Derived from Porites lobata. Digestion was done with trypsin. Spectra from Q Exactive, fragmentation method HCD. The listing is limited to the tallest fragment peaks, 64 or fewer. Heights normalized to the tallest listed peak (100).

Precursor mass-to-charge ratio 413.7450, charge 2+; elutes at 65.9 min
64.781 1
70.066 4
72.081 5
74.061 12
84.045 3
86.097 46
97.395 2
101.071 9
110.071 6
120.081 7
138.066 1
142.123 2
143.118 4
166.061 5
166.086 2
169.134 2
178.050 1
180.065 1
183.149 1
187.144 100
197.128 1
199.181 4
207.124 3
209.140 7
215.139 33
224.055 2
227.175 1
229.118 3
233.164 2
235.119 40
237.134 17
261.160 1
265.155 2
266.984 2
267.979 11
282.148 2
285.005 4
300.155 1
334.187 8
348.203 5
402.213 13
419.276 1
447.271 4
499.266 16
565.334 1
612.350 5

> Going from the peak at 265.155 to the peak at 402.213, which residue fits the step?
Delta = 137.058; match: histidine (H) (residue mass 137.059).

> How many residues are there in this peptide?
Number of residues: 7.

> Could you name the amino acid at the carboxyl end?
Phenylalanine, F.

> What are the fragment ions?
166.086 is y1 +F, 265.155 is y2 +V, 402.213 is y3 +H, 499.266 is y4 +P, 612.350 is y5 +I, 215.139 is b2 +TL, 197.128 is b2-H2O, 74.061 is a1, 187.144 is a2, 199.181 is int. LI-CO, 207.124 is int. PH-CO, 209.140 is int. HV-CO, 227.175 is int. LI, 235.119 is int. PH, 237.134 is int. HV, 334.187 is int. PHV, 348.203 is int. IPH, 447.271 is int. IPHV, 70.066 is imm P, 72.081 is imm V, 86.097 is imm L/I, 110.071 is imm H, 120.081 is imm F

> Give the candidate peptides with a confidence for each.
TLIPHVF [0.95]

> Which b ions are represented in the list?
b2.

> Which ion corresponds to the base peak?
The peak at m/z 187.144 comes from a2, that is, the first 2 residues (TL), charge 1+, minus CO.

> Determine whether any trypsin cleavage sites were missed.
Zero.